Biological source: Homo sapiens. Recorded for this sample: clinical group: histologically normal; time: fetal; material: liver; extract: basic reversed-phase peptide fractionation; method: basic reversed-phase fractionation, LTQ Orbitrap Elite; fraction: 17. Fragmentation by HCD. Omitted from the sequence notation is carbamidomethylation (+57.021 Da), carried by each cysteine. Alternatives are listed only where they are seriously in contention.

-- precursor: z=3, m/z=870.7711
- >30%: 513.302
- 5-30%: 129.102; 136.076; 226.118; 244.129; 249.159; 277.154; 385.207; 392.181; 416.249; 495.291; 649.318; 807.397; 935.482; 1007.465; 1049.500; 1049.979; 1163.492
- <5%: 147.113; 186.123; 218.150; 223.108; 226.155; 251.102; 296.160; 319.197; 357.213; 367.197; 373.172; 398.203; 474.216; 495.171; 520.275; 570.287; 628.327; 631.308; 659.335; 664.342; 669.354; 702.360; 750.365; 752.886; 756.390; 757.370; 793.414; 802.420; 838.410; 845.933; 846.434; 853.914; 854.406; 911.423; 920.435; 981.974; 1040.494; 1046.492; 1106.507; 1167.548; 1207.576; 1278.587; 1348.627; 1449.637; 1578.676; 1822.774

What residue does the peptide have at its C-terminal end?
Lysine, symbol K.

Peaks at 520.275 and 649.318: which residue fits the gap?
A residue mass of 129.043, that of glutamate (E), matches the observed gap of 129.043.

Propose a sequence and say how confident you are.
1) YLDKETGKPKGDATVSYEDPPTAK: confident, 99%

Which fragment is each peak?
y1 = 147.113 | y2 = 218.150 | y3 = 319.197 | y4 = 416.249 | y5 = 513.302 | y6 = 628.327 | y7 = 757.370 | y8 = 920.435 | y9 = 1007.465 | y11 = 1207.576 | y16^2+ = 838.410 | b2 = 277.154 | b3 = 392.181 | b4 = 520.275 | b5 = 649.318 | b6 = 750.365 | b8 = 935.482 | b13^2+ = 702.360 | b14^2+ = 752.886 | b15^2+ = 802.420 | b16^2+ = 845.933 | b19^2+ = 1049.500 | y1-H2O = 129.102 | y5-H2O = 495.291 | b5-H2O = 631.308 | b15-H2O^2+ = 793.414 | b19-H2O^2+ = 1040.494 | a2 = 249.159 | internal-GK = 186.123 | internal-SY-CO = 223.108 | internal-KP = 226.155 | internal-DK = 244.129 | internal-SY = 251.102 | internal-PPT = 296.160 | internal-LDK = 357.213 | internal-PPTA = 367.197 | internal-DKE = 373.172 | internal-PKGD = 398.203 | internal-DKET = 474.216 | internal-SYED = 495.171 | internal-PKGDAT = 570.287 | immonium Y = 136.076 | b16^2+ 13C = 846.434

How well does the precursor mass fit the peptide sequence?
With a calculated m/z of 870.7693, the error comes to +2.1 ppm.

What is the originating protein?
RNA-binding protein EWS (EWSR1, Q01844), residues 401 to 424.

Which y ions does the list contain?
y1, y2, y3, y4, y5, y6, y7, y8, y9, y11 and y16.